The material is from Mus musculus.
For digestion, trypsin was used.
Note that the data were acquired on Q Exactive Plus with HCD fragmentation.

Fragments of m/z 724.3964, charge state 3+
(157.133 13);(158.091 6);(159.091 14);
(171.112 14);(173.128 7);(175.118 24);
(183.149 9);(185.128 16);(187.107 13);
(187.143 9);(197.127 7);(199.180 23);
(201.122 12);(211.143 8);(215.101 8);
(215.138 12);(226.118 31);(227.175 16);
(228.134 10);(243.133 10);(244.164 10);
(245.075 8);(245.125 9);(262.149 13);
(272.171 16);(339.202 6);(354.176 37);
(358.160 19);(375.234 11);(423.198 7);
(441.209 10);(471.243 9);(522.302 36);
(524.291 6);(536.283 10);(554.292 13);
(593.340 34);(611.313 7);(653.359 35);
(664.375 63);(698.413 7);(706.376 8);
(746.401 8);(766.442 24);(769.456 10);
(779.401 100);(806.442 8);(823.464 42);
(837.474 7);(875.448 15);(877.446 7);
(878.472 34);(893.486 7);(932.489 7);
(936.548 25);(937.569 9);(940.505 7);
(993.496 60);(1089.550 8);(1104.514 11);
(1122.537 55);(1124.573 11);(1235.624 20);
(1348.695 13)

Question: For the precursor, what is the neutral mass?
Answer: Neutral mass: 2170.167 Da; formula: (m/z − 1.00728) × 3.

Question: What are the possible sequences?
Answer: VAPQQSLVLLEDVDAAFLSR
How sure: very high
Close rivals: none close

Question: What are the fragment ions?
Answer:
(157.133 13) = ?;(158.091 6) = y1-NH3;(159.091 14) = ?;
(171.112 14) = b2;(173.128 7) = internal SL-CO;(175.118 24) = y1;
(183.149 9) = ?;(185.128 16) = ?;(187.107 13) = internal DV-CO;
(187.143 9) = ?;(197.127 7) = ?;(199.180 23) = internal LL-CO;
(201.122 12) = internal SL;(211.143 8) = ?;(215.101 8) = internal DV;
(215.138 12) = internal LE-CO;(226.118 31) = internal PQ;(227.175 16) = internal LL;
(228.134 10) = ?;(243.133 10) = internal LE;(244.164 10) = ?;
(245.075 8) = internal ED;(245.125 9) = y2-NH3;(262.149 13) = y2;
(272.171 16) = ?;(339.202 6) = ?;(354.176 37) = internal PQQ;
(358.160 19) = internal LED;(375.234 11) = y3;(423.198 7) = ?;
(441.209 10) = internal PQQS;(471.243 9) = internal LLED;(522.302 36) = y4;
(524.291 6) = ?;(536.283 10) = ?;(554.292 13) = internal PQQSL;
(593.340 34) = y5;(611.313 7) = b6;(653.359 35) = internal PQQSLV;
(664.375 63) = y6;(698.413 7) = ?;(706.376 8) = ?;
(746.401 8) = ?;(766.442 24) = ?;(769.456 10) = ?;
(779.401 100) = y7;(806.442 8) = b8-NH3;(823.464 42) = b8;
(837.474 7) = ?;(875.448 15) = ?;(877.446 7) = ?;
(878.472 34) = y8;(893.486 7) = ?;(932.489 7) = ?;
(936.548 25) = b9;(937.569 9) = ?;(940.505 7) = ?;
(993.496 60) = y9;(1089.550 8) = ?;(1104.514 11) = ?;
(1122.537 55) = y10;(1124.573 11) = ?;(1235.624 20) = y11;
(1348.695 13) = y12

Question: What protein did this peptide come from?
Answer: Mitochondrial chaperone BCS1 (Bcs1l, Q9CZP5), residues 272 to 291.

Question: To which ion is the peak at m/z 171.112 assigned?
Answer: At m/z 171.112: b2, corresponding to the first 2 residues (VA), charge 1+.

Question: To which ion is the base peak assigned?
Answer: The peak at m/z 779.401 is y7: the last 7 residues (DAAFLSR), charge 1+.